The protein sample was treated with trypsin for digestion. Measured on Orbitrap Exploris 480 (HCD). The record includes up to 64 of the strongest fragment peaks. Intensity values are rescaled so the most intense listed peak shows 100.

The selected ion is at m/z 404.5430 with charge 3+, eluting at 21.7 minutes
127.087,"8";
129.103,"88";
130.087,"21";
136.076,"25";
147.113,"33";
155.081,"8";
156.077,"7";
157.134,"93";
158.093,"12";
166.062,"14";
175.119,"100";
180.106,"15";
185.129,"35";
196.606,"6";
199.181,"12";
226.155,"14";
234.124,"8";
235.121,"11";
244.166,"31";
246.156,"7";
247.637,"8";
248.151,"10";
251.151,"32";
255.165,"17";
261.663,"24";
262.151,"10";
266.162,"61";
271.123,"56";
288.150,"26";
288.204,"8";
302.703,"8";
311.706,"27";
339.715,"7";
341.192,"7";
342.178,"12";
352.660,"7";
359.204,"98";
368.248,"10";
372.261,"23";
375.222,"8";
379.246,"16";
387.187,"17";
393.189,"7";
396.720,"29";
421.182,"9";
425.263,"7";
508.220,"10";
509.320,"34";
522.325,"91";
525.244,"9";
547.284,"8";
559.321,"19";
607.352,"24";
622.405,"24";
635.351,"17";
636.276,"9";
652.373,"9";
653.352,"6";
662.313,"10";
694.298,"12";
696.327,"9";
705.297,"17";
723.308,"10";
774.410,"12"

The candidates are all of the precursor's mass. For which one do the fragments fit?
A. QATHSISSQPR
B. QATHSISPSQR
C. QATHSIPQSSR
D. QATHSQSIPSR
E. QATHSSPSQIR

Choice D, QATHSQSIPSR.

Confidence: firm, 99%
Peak identities: y(1) = 175.119, y(2) = 262.151, y(3) = 359.204, y(3)++ = 180.106, y(5) = 559.321, y(7) = 774.410, b(5) = 525.244, y(1)-NH3 = 158.093, y(3)-H2O = 341.192, y(3)-NH3 = 342.178, b(4)-NH3 = 421.182, b(5)-NH3 = 508.220, b(6)-NH3 = 636.276, b(7)-NH3 = 723.308